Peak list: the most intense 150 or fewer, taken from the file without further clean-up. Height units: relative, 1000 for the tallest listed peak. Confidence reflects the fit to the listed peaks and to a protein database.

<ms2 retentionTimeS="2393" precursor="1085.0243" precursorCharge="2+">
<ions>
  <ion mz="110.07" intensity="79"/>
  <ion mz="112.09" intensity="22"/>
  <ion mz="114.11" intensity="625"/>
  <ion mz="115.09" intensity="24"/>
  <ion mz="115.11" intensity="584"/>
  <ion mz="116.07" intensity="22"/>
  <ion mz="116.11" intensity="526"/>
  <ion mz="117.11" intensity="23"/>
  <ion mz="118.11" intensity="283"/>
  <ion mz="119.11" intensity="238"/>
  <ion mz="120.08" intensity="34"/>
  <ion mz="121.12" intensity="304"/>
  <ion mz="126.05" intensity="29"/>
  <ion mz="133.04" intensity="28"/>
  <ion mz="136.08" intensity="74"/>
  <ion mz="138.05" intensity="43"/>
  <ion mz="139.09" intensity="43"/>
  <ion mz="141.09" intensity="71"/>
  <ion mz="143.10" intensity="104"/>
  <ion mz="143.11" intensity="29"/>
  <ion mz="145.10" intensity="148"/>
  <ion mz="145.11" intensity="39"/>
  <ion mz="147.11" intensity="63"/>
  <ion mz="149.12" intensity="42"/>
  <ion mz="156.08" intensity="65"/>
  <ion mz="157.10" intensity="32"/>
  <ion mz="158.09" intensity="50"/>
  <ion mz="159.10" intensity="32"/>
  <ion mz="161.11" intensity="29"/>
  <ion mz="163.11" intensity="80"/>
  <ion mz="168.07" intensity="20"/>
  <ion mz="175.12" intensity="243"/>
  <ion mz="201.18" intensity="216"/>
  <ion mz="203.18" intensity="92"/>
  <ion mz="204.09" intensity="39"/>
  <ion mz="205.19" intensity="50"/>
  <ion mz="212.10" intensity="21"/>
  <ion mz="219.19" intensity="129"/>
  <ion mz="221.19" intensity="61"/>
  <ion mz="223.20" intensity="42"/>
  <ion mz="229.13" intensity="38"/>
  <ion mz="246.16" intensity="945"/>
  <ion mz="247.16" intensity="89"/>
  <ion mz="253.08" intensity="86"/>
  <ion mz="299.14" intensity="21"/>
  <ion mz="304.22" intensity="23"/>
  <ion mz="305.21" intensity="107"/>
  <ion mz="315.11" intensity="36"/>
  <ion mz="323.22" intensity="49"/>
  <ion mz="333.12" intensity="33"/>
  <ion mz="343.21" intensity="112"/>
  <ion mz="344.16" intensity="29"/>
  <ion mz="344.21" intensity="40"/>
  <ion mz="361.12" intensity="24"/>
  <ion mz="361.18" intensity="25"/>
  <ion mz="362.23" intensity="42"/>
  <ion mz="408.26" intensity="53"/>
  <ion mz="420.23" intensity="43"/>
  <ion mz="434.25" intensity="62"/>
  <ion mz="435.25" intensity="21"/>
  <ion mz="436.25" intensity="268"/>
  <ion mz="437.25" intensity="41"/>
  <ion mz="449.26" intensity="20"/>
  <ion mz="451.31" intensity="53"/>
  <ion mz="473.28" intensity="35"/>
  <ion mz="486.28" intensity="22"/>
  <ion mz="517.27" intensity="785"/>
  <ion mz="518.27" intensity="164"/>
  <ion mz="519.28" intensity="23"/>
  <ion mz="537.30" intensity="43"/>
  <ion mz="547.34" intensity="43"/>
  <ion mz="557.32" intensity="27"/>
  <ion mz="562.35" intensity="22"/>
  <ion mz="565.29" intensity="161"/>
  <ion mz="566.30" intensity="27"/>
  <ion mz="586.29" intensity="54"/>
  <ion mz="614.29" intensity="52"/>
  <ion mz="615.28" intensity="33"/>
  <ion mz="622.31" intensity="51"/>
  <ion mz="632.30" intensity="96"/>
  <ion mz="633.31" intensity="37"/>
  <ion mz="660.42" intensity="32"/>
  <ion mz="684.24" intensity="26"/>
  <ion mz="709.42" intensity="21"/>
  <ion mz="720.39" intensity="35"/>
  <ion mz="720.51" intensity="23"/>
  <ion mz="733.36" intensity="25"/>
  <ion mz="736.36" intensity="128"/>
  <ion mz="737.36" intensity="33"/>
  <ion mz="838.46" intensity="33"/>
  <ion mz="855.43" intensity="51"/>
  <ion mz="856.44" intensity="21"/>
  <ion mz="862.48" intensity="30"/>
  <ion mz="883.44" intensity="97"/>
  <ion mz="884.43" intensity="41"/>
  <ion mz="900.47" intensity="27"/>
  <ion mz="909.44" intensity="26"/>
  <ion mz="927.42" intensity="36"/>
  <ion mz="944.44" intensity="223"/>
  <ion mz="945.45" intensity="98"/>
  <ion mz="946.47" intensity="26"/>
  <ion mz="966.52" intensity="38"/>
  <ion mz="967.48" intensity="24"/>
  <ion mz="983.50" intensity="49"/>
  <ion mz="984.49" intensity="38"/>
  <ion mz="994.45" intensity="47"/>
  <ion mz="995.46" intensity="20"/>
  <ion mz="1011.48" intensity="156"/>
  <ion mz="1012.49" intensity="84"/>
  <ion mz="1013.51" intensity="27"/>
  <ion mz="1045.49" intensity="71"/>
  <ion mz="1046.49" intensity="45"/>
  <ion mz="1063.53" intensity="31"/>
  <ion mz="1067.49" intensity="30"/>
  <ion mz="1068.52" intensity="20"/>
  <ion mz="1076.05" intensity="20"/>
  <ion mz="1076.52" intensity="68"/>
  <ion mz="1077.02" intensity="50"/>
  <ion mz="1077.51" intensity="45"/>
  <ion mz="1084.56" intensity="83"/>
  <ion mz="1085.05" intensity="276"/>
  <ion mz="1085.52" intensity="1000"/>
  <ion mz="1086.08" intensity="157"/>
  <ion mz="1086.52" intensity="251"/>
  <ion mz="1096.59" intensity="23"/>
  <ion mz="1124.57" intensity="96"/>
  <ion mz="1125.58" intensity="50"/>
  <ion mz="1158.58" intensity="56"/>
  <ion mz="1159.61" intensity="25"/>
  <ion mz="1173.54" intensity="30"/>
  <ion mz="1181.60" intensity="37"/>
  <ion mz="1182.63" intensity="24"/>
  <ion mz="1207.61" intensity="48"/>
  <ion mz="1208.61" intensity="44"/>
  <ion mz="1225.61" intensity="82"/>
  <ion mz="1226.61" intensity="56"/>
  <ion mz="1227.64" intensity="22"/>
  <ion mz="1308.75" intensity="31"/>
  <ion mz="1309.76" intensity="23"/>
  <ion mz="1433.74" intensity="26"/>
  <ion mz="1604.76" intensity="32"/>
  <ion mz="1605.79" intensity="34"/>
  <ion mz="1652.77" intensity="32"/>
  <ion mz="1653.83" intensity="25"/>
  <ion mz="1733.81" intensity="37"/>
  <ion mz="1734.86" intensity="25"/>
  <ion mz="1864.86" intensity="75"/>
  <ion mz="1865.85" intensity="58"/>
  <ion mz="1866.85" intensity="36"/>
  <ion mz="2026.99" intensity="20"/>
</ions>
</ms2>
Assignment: (itraq8)-MEGNFQLTPNTN(deam)GVDAR, probability 0.99
Calculated mass: 2168.0475 Da | Mass error: -6.2 ppm | Share of listed intensity explained: 58% | Bond coverage: 13 of 16 | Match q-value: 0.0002 | Protein: Beta-1,3-glucan-binding protein (C7M84_011251, A0A423T231) | Order taken from the database: P9-T11, G13-V14
Ions assigned:
ion	m/z
R-NH3 immonium	112.09
tag reporter	114.11
tag reporter	115.11
tag reporter	116.11
tag reporter	117.11
tag reporter	118.11
tag reporter	119.11
tag reporter	121.12
internal-GV	157.10
y1-NH3	158.09
y1	175.12
internal-PN	212.10
y2-NH3	229.13
y2	246.16
y2+i	247.16
y3-NH3	344.16
y3	361.18
a1	408.26
b1	436.25
b1+i	437.25
y5	517.27
y5+i	518.27
a2	537.30
b2	565.29
b2+i	566.30
y6-H2O	614.29
b3	622.31
y6	632.30
y6+i	633.31
b4	736.36
b4+i	737.36
a5	855.43
a5+i	856.44
b5	883.44
y9-NH3	927.42
y9	944.44
y9+i	945.45
a6	983.50
a6+i	984.49
b6-NH3	994.45
b6-NH3+i	995.46
b6	1011.48
b6+i	1012.49
y10	1045.49
y10+i	1046.49
parent-NH3²⁺	1076.52
parent-NH3²⁺+i	1077.02
parent-NH3²⁺+2i	1077.51
b7	1124.57
b7+i	1125.58
y11	1158.58
b8-H2O	1207.61
b8-H2O+i	1208.61
b8	1225.61
b8+i	1226.61
y15	1604.76
b12	1652.77
y16	1733.81

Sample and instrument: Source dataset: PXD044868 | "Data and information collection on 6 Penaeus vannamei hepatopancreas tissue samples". Sample: Penaeus vannamei. The sample: material: hepatopancreas; treatment: white spot syndrome virus infection; time: 12 h post infection. Digestion: trypsin. Measured on Q Exactive HF.